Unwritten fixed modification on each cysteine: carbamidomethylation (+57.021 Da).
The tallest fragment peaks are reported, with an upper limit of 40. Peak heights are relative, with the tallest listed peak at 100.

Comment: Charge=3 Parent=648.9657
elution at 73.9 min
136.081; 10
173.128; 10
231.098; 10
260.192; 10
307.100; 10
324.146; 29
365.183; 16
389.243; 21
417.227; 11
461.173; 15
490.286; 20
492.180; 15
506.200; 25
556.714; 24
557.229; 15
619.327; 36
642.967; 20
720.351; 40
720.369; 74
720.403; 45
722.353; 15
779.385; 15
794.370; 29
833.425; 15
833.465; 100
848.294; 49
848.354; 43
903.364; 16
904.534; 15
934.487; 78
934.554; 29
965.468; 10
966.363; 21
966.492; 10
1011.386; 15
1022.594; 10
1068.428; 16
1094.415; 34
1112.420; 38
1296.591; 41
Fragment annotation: 260.192 [y2], 389.243 [y3], 490.286 [y4], 619.327 [y5], 720.369 [y6], 833.465 [y7], 417.227 [y7 2+], 324.146 [b2], 1011.386 [b7], 506.200 [b7 2+], 1112.420 [b8], 556.714 [b8 2+], 1094.415 [b8-H2O], 642.967 [prec-H2O 3+], 231.098 [internal TE]
Ranked matches: {"WHYSCNYTITETELK": "very high, 99%"}
Mods: only the fixed ones; Chemical formula: C87H125N21O28S; Precursor mass error: +1.5 ppm; Backbone bonds with an ion: 8 of 14; Protein match: Synaptotagmin-2 (D915_002984, A0A2H1CLA5); Position in protein: 157-171; Observed mass: 1943.875 Da; Residues the ladder does not order: W1-H2, Y3-Y7, L14-K15

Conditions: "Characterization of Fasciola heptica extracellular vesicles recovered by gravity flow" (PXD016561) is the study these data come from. This sample is of Fasciola hepatica origin. Extracellular vesicles from 5 h adult worm excretory-secretory culture, concentrated by gravity flow dialysis (1000 kDa) and 0.2 µm filtered; in-solution trypsin digestion, C18 stage tip, nanoLC-ESI-MS/MS on Orbitrap Fusion, Mascot/Scaffold search. The sample: material: extracellular vesicles from excretory-secretory products; time: adult stage, 5 h culture; extract: gravity flow dialysis isolation. Enzymatic digestion was performed using trypsin.